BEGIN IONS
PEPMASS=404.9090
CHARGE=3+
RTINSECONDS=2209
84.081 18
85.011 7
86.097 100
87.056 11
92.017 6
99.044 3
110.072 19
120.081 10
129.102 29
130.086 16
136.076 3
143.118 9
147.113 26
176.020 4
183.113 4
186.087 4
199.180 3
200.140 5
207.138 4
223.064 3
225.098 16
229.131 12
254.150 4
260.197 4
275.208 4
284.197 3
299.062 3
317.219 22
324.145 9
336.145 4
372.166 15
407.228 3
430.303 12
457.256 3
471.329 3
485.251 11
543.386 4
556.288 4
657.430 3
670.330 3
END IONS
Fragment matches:
- y1 +K, 147.113
- y2 +L, 260.197
- y3 +G, 317.219
- y4 +L, 430.303
- y5 +L, 543.386
- y6 +N, 657.430
- b2 +HS, 225.098
- b3 +F, 372.166
- b4 +I, 485.251
- b5 +A, 556.288
- b6 +N, 670.330
- y1-H2O, 129.102
- y1-NH3, 130.086
- a4, 457.256
- int AN, 186.087
- int LLG, 284.197
- immonium K-NH3, 84.081
- immonium L/I, 86.097
- immonium N, 87.056
- immonium H, 110.072
- immonium F, 120.081
Top hit: HSFIANLLGLK [secure]
Modifications: none | Calculated mass: 1211.7026 Da | Mass error: +2.1 ppm | Backbone bonds with an ion: 9 of 10 | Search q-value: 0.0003 | Protein match: Sulfate adenylyltransferase subunit 1 (cysN, A0ABR9Z8F1) | Residues: 150-160 | Precursor neutral mass: 1211.705 Da | Order taken from the database: H1-S2

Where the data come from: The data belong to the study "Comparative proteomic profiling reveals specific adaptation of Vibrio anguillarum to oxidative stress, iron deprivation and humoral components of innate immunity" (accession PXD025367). Sample species: Vibrio anguillarum. Cultures in LB with 2% salt (LBs20) at 25°C harvested at several OD600 values or grown in M9va with salmon serum; pellet and secretome separated, bead homogenization, TCA precipitation, trypsin digestion, nanoLC-MS/MS on Ultimate 3000 with Q Exactive. Proteins were subjected to digestion with trypsin. Fragment spectra were generated by HCD and measured on Q Exactive.